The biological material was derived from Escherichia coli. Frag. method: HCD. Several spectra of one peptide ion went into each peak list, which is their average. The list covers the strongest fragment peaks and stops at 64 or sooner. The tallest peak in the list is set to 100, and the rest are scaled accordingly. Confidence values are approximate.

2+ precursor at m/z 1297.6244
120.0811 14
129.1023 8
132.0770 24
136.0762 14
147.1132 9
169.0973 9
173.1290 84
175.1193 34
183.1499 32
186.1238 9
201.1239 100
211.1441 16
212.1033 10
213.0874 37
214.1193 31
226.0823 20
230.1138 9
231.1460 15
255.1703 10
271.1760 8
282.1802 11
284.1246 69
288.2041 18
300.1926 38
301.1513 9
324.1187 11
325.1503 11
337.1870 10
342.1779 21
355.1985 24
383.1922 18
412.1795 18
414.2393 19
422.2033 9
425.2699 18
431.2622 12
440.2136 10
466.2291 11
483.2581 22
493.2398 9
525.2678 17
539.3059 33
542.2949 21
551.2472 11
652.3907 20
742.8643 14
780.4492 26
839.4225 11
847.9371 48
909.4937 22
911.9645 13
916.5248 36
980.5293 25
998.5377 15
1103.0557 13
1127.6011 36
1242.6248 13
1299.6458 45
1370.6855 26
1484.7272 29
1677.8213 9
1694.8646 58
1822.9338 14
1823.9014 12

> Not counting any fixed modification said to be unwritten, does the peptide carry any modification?
Yes, the following: oxidation on M1.

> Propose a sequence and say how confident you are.
* M[+15.9949]NQPDAVGAPINAGDFAEQINHIR - 0.99

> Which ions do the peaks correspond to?
  175.12 y1
  288.20 y2
  539.31 y4
  652.39 y5
  780.45 y6
  909.49 y7
  980.53 y8
  1127.60 y9
  1242.62 y10
  1299.65 y11
  1370.69 y12
  1484.73 y13
  742.86 y13++
  1694.86 y15
  847.94 y15++
  1822.93 y17
  911.96 y17++
  1103.06 y21++
  271.18 y2-NH3
  839.42 y15-NH3++
  282.18 internal API
  284.12 internal PDA
  383.19 internal PDAV
  412.18 internal QPDA
  440.21 internal PDAVG
  120.08 imm. F

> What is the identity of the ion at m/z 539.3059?
Peak m/z 539.3059 -> y4: the last 4 residues (NHIR), charge 1+.

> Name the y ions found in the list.
y1, y2, y4, y5, y6, y7, y8, y9, y10, y11, y12, y13, y15, y17 and y21.